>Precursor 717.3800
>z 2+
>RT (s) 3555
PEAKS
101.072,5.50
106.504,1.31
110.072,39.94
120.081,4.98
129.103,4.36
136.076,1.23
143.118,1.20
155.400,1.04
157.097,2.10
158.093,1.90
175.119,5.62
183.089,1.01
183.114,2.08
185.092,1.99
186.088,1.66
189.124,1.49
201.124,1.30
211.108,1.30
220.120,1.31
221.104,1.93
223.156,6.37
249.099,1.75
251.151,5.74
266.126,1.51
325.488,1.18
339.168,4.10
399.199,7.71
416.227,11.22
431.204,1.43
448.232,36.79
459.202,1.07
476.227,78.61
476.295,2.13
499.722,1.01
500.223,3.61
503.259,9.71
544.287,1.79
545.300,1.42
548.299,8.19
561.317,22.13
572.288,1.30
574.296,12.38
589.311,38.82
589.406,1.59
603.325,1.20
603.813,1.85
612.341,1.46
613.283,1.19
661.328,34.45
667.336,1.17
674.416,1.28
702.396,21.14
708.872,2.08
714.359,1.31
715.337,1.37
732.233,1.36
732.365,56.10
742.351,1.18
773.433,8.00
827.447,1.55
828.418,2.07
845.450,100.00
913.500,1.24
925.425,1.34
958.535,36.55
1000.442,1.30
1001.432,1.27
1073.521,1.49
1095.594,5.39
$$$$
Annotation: 101.072 [immonium Q]; 110.072 [immonium H]; 157.097 [SP-CO internal]; 158.093 [y1-NH3]; 175.119 [y1]; 183.114 [a2]; 185.092 [SP internal]; 211.108 [b2]; 223.156 [HI-CO internal]; 251.151 [HI internal]; 266.126 [QH internal]; 339.168 [b3]; 399.199 [y4-NH3]; 416.227 [y4]; 448.232 [a4]; 459.202 [b4-NH3]; 476.227 [b4]; 503.259 [y5]; 548.299 [y11++]; 561.317 [a5]; 572.288 [b5-NH3]; 574.296 [y6]; 589.311 [b5]; 603.325 [y12-H2O++]; 603.813 [y12-NH3++]; 661.328 [y7]; 702.396 [b6]; 708.872 [precursor-NH3++]; 714.359 [y8-H2O]; 715.337 [y8-NH3]; 732.365 [y8]; 773.433 [b7]; 827.447 [y9-H2O]; 828.418 [y9-NH3]; 845.450 [y9]; 913.500 [b9-H2O]; 958.535 [y10]; 1095.594 [y11]
Match: [Gln->pyro-Glu]-QVQHILASASPSGR
Assignment confidence: 0.99
Next best: none close
Elemental formula: C61H100N20O20
Precursor error: +2.2 ppm
Bond coverage: 10 of 13
Taxon: Homo sapiens

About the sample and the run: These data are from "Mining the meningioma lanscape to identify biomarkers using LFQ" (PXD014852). The sample material stems from Homo sapiens. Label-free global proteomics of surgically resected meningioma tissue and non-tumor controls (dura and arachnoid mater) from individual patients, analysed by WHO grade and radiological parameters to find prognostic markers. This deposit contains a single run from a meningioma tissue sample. Conditions of this sample: material: brain tumor tissue; clinical group: meningioma. Protein digestion was performed with trypsin. MS/MS on Q Exactive, fragmentation by HCD.